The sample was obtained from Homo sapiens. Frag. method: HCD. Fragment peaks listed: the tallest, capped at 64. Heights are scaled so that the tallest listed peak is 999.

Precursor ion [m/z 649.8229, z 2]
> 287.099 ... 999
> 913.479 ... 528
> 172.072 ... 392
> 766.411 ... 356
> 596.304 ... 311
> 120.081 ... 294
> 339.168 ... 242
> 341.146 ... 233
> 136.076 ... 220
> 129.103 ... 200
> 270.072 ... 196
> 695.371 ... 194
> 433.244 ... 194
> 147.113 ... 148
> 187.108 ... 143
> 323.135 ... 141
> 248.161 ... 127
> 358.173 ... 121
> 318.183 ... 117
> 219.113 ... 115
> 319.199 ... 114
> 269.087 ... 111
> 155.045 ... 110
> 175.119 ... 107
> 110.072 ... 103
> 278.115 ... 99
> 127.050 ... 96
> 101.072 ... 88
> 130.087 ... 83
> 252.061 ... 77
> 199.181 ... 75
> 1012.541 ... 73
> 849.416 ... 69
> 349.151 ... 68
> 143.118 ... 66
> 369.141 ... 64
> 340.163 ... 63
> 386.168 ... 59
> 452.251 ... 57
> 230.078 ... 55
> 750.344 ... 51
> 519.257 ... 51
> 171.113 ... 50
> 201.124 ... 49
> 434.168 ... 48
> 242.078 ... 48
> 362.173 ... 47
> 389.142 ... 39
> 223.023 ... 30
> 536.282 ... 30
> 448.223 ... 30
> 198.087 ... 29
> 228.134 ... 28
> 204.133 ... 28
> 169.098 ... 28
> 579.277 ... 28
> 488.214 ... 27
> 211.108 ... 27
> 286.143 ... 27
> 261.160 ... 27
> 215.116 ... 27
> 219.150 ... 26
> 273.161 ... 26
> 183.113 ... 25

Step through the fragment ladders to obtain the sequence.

The precursor at m/z 649.8229, charge 2+, has a neutral mass of 1297.631 Da.

y ladder (C-terminus first), start = water + proton (19.018):
y1 147.113: +128.095 = K
y2 248.161: +101.048 = T
y3 319.199: +71.038 = A
y4 433.244: +114.045 = N
y5 596.304: +163.060 = Y
y6 695.371: +99.067 = V
y7 766.411: +71.040 = A
y8 913.479: +147.068 = F
y9 1012.541: +99.062 = V
Intact peptide (MH+) less the final y ion: 286.10 = an unresolved gap

Reading the b ions from the N-terminus, with a proton (1.007) as the start:
b2 172.072: +171.065 = maybe G + N; order not shown
b3 287.099: +115.027 = D
b4 386.168: +99.069 = V

From these steps alone: {171.065}DVFAVYNATK.

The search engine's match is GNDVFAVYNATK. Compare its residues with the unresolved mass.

Gap 171.065 -> GN (171.064)
Whole peptide: calculated 1297.630 Da, measured 1297.631.

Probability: 0.99
Matched peaks: 120.081 is immonium F, 129.103 is y1-H2O, 130.087 is y1-NH3, 136.076 is immonium Y, 143.118 is AV-CO internal, 147.113 is y1, 155.045 is b2-NH3, 171.113 is AV internal, 172.072 is b2, 219.113 is FA internal, 230.078 is ND internal, 248.161 is y2, 269.087 is b3-H2O, 270.072 is b3-NH3, 278.115 is YN internal, 287.099 is b3, 318.183 is VFA internal, 319.199 is y3, 349.151 is YNA internal, 358.173 is a4, 362.173 is DVF internal, 369.141 is b4-NH3, 386.168 is b4, 433.244 is y4, 448.223 is AVYN internal, 579.277 is y5-NH3, 596.304 is y5, 695.371 is y6, 766.411 is y7, 913.479 is y8, 1012.541 is y9